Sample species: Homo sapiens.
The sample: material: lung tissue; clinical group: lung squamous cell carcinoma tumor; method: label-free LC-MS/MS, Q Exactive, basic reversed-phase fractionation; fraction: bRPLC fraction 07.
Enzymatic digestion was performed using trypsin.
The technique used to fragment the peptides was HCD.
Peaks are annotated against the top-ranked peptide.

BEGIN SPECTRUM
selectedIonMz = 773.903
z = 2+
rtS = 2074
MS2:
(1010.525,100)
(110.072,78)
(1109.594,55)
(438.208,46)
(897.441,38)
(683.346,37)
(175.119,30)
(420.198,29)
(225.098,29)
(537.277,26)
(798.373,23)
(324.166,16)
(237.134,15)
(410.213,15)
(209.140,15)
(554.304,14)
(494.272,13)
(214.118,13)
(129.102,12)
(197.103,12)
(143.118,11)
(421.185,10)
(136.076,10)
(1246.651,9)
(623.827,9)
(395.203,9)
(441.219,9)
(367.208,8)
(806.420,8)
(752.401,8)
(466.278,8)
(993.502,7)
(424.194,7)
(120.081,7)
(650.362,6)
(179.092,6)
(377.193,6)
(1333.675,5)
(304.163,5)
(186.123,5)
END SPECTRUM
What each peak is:
y_1 175.119
y_2 304.163
y_3 441.219
y_4 554.304
y_5 683.346
y_6 798.373
y_7 897.441
y_8 1010.525
y_9 1109.594
y_10 1246.651
y_10^2+ 623.827
y_11 1333.675
b_2 214.118
b_4 438.208
b_5 537.277
b_6 650.362
b_9 993.502
y_3-NH3 424.194
b_4-H2O 420.198
a_2 186.123
a_4 410.213
internal SH-CO 197.103
internal HV-CO 209.140
internal SH 225.098
internal HV 237.134
internal SHV 324.166
imm H 110.072
Candidate: [Carbamyl]-GISHVIVDEIHER (99%)
Modifications: carbamylation on the N-terminus
Formula: C66H107N21O22
Theoretical neutral mass: 1545.7900 Da
Share of listed intensity explained: 85%
Source protein: ATP-dependent RNA helicase A (DHX9, Q08211)
Protein positions: 504-516
Precursor neutral mass: 1545.791 Da